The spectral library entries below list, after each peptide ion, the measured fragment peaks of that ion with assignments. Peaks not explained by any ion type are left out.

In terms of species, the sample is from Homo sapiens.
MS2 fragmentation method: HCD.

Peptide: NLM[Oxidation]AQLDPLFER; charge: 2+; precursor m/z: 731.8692
120.081 36 immonium F
175.119 75 y1
191.084 38 internal-M[Oxidation]A-CO
200.139 231 a2
219.080 82 internal-M[Oxidation]A
228.134 121 b2
304.160 44 y2
311.172 80 b3-CH4SO
332.165 11 internal-LM[Oxidation]A
347.138 81 internal-M[Oxidation]AQ
357.158 19 b3-H2O
358.141 17 b3-NH3
375.169 259 b3
429.178 15 b4-NH3
446.205 61 b4
451.228 55 y3
460.225 15 internal-LM[Oxidation]AQ
510.264 16 b5-CH4SO
574.266 55 b5
618.310 46 y10²⁺
644.334 13 y5-NH3
661.366 999 y5
670.321 11 b6-NH3
687.352 18 b6
699.870 52 parent-CH4SO²⁺
776.394 230 y6
889.476 291 y7
1017.535 235 y8
1088.572 416 y9
1171.613 81 y10-CH4SO
1235.612 104 y10
Match probability: 0.99